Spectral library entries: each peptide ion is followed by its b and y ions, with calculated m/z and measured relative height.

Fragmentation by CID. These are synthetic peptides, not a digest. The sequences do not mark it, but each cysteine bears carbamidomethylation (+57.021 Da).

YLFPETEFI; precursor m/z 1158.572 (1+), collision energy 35
<peaks>
424.223; 20 <b_3>
509.261; 20 <y_4>
650.318; 50 <b_5>
735.356; 1000 <y_6>
751.366; 120 <b_6>
880.409; 390 <b_7>
882.424; 540 <y_7>
1027.477; 480 <b_8>
</peaks>

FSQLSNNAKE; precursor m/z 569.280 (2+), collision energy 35
<peaks>
235.108; 100 <b_2>
276.155; 220 <y_2>
331.659; 20 <y_6++>
347.193; 110 <y_3>
363.166; 270 <b_3>
388.201; 10 <y_7++>
452.230; 320 <y_8++>
461.235; 110 <y_4>
476.250; 350 <b_4>
495.754; 280 <b_9++>
563.282; 10 <b_5>
575.278; 90 <y_5>
662.310; 1000 <y_6>
677.325; 50 <b_6>
775.394; 650 <y_7>
791.368; 60 <b_7>
862.405; 250 <b_8>
903.453; 220 <y_8>
990.485; 250 <y_9>
</peaks>

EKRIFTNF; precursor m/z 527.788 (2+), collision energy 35
<peaks>
166.086; 196 <y_1>
280.129; 283 <y_2>
381.177; 239 <y_3>
388.227; 152 <b_6++>
399.219; 43 <y_6++>
414.246; 500 <b_3>
445.248; 1000 <b_7++>
463.266; 696 <y_7++>
641.329; 109 <y_5>
674.398; 478 <b_5>
775.446; 217 <b_6>
797.430; 239 <y_6>
889.489; 217 <b_7>
</peaks>